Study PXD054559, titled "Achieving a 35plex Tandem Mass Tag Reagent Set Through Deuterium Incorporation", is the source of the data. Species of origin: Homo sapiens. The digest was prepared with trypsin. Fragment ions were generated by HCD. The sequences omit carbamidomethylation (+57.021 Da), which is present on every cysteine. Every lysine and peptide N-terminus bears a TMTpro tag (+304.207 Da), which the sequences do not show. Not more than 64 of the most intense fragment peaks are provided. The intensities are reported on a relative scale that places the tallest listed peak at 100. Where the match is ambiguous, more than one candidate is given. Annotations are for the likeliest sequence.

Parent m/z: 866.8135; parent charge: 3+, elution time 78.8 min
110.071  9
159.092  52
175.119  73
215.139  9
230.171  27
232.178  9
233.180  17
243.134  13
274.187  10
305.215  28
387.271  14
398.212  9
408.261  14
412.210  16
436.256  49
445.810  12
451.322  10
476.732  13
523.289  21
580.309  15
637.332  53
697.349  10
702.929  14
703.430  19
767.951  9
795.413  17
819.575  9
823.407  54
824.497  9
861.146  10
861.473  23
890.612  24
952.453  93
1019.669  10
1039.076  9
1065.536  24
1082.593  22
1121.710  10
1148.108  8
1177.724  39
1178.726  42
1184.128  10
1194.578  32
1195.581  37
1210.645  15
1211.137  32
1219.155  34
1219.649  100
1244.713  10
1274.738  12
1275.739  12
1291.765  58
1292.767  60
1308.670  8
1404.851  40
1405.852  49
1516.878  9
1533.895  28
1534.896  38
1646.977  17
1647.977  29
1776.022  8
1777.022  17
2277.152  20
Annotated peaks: 175.119: y1, 274.187: y2, 387.271: y3, 819.575: y4, 890.612: y5, 445.810: y5++, 1177.724: y8, 1291.765: y9, 1404.851: y10, 702.929: y10++, 1533.895: y11, 1646.977: y12, 1776.022: y13, 436.256: b1, 523.289: b2, 580.309: b3, 637.332: b4, 823.407: b5, 952.453: b6, 1065.536: b7, 1194.578: b8, 1274.738: y9-NH3, 1516.878: y11-NH3, 408.261: a1, 795.413: a5, 215.139: internal-EL-CO, 243.134: internal-EL, 159.092: Imm-W, 305.215: whole tag, 703.430: y10++ iso1, 1178.726: y8 iso1, 1195.581: b8 iso1, 1275.739: y9-NH3 iso1, 1292.767: y9 iso1, 1405.852: y10 iso1, 1534.896: y11 iso1, 1647.977: y12 iso1, 1777.022: y13 iso1
Leading candidate: MSGGWELELNGTEAKLVR, probability 99%
Modifications: only the fixed ones | Calculated mass: 2597.4133 Da | Error: +2.1 ppm | Intensity explained: 71% | Bond coverage: 15 of 17 | Organism: Homo sapiens | Observed mass: 2597.419 Da | Residues the ladder does not order: G11-E13